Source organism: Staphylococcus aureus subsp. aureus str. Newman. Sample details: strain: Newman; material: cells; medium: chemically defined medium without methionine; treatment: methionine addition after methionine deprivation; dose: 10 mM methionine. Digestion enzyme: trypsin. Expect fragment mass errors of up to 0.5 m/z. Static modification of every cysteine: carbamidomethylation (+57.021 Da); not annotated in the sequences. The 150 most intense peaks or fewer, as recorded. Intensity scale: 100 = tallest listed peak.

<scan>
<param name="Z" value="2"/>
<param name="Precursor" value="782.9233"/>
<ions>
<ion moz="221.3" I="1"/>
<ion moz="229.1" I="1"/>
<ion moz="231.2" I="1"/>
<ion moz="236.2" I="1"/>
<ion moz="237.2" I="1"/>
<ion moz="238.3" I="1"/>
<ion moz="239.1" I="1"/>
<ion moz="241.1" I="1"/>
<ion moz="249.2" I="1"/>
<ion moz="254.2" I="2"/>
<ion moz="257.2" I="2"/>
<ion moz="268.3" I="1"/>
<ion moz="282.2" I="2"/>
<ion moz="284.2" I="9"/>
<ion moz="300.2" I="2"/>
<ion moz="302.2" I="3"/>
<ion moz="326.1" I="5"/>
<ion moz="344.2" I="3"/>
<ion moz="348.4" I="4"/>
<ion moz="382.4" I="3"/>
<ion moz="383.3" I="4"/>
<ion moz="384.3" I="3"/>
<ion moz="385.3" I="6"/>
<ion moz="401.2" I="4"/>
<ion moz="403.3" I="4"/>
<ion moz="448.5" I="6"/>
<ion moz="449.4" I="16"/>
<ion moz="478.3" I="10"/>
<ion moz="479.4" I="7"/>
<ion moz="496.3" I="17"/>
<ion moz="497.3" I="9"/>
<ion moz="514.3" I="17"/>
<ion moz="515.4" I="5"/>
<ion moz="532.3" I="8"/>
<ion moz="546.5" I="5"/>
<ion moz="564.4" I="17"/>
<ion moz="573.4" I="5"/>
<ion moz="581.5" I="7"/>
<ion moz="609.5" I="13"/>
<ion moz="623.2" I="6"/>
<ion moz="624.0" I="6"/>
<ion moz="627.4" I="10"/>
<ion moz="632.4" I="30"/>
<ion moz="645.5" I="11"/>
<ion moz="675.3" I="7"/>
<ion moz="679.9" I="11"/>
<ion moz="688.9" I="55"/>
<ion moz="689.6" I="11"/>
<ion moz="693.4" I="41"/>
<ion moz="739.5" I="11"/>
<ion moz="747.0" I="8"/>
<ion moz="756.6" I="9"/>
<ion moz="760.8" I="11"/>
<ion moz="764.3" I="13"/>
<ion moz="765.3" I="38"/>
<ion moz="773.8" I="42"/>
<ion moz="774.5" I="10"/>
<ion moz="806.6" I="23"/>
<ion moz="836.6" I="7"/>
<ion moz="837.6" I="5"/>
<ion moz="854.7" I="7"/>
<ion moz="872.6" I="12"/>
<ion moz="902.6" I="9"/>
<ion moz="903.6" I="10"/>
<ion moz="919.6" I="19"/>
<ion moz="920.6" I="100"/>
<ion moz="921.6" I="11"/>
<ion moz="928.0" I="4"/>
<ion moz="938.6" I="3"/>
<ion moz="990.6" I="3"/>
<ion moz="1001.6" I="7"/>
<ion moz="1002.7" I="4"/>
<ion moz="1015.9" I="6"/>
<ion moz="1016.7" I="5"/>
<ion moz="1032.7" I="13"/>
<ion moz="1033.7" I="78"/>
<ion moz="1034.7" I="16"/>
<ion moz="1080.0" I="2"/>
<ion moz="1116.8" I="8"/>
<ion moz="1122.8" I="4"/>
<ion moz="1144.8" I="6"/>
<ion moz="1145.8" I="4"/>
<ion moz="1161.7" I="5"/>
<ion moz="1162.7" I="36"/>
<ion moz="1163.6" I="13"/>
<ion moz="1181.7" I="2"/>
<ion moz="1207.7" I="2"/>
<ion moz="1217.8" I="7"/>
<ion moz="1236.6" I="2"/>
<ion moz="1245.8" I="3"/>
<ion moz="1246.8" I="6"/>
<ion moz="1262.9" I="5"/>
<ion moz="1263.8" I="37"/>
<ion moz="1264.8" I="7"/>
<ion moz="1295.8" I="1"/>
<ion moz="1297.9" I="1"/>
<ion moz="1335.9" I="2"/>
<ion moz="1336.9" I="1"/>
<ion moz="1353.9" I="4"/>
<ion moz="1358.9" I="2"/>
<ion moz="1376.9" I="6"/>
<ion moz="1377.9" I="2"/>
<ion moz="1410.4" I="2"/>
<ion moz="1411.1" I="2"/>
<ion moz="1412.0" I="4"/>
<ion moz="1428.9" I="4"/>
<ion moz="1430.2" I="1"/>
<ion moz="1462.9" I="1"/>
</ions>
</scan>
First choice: STLTEINIEDTK[Label:13C(6)15N(2)]GK[Label:13C(6)15N(2)]
Confidence in the match: 99%
Chemical formula: C53[13C]12H113N13[15N]4O26; Monoisotopic mass: 1563.8327 Da; Precursor error: -0.4 ppm; Backbone bonds with an ion: 12 of 13; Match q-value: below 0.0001; Protein match: Biotin carboxyl carrier protein of acetyl-CoA carboxylase (accB, A0A0H3K8R5); Residues whose order the peaks leave open: G13-K14
Fragment assignments: 284.2 is b3-H2O, 302.2 is b3, 348.4 is y3, 385.3 is b4-H2O, 403.3 is b4, 449.4 is y4, 514.3 is b5-H2O, 515.4 is b5-H2O 13C, 532.3 is b5, 564.4 is y5, 627.4 is b6-H2O, 632.4 is y11++, 645.5 is b6, 688.9 is y12++, 693.4 is y6, 739.5 is y13++, 773.8 is parent-H2O++, 806.6 is y7, 854.7 is b8-H2O, 872.6 is b8, 902.6 is y8-H2O, 903.6 is y8-NH3, 920.6 is y8, 921.6 is y8 13C, 1001.6 is b9, 1002.7 is b9 13C, 1033.7 is y9, 1034.7 is y9 13C, 1116.8 is b10, 1162.7 is y10, 1163.6 is y10 13C, 1217.8 is b11, 1245.8 is y11-H2O, 1246.8 is y11-NH3, 1263.8 is y11, 1264.8 is y11 13C, 1353.9 is b12, 1376.9 is y12, 1377.9 is y12 13C